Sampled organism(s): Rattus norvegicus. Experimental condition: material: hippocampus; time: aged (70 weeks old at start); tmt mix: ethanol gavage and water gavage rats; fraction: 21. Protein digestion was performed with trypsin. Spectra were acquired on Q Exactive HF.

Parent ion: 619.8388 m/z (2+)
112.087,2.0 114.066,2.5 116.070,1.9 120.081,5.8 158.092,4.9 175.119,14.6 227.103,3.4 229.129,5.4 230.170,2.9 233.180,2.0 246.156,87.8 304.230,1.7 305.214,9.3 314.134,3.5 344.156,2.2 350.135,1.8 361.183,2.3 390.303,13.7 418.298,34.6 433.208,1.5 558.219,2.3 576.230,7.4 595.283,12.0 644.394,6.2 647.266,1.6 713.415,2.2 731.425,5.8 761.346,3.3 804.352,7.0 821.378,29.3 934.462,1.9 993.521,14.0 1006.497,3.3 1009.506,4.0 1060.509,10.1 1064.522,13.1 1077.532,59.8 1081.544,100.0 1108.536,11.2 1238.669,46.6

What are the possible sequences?
#1 (+304.21)-LPESFDAR - 0.99

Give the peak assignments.
m/z 112.087: R-NH3 immonium
m/z 120.081: F immonium
m/z 158.092: y1-NH3
m/z 175.119: y1
m/z 227.103: internal PE
m/z 229.129: y2-NH3
m/z 246.156: y2
m/z 305.214: cleaved tag
m/z 314.134: internal PES
m/z 344.156: y3-NH3
m/z 350.135: internal SFD
m/z 361.183: y3
m/z 390.303: a1
m/z 418.298: b1
m/z 576.230: internal PESFD
m/z 595.283: y5
m/z 644.394: b3
m/z 647.266: internal PESFDA
m/z 713.415: b4-H2O
m/z 731.425: b4
m/z 804.352: y7-NH3
m/z 821.378: y7
m/z 993.521: b6
m/z 1238.669: precursor

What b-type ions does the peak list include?
b1, b3, b4 and b6.

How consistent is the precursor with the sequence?
The error is +0.2 ppm, given a calculated m/z of 619.8386.